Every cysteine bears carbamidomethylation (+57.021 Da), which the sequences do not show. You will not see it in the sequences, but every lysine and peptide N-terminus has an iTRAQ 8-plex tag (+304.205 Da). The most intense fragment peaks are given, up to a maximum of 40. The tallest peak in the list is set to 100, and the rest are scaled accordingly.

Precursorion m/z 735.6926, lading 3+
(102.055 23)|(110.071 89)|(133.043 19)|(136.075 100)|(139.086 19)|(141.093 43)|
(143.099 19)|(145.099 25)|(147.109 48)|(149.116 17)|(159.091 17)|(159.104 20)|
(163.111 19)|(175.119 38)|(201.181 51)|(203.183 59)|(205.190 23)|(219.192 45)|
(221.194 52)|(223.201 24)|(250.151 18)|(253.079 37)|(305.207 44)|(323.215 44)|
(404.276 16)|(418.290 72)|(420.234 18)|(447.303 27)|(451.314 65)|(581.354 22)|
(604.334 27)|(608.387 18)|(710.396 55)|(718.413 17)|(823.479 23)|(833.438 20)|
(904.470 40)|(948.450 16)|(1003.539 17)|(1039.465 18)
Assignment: N[+0.9840]SVGSECYVADEIITSR
Confidence: 0.90
Competing matches: none close
PTMs: deamidation on N1; Elemental formula: C85[13C]7H149N24[15N]O35S; Monoisotopic mass: 2204.0574 Da; Mass error: -0.6 ppm; Share of listed intensity explained: 23%; Protein: Putative aminopeptidase W07G4.4 (C7M84_016655, A0A3R7M2D5); Residues: 229-245; Taxon: Penaeus vannamei
Labelled peaks: y1 +R at 175.119; y6 at 718.413; y7 +D at 833.438; y8 +A at 904.470; y9 +V at 1003.539; b1 +N[+0.9840] at 420.234; b7 at 1039.465; immonium E at 102.055; immonium C(cam) at 133.043; immonium Y at 136.075

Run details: The sample analysed here came from Penaeus vannamei. The sample: material: hepatopancreas; treatment: white spot syndrome virus infection; time: 12 h post infection. Digest: trypsin. Measured on Q Exactive HF.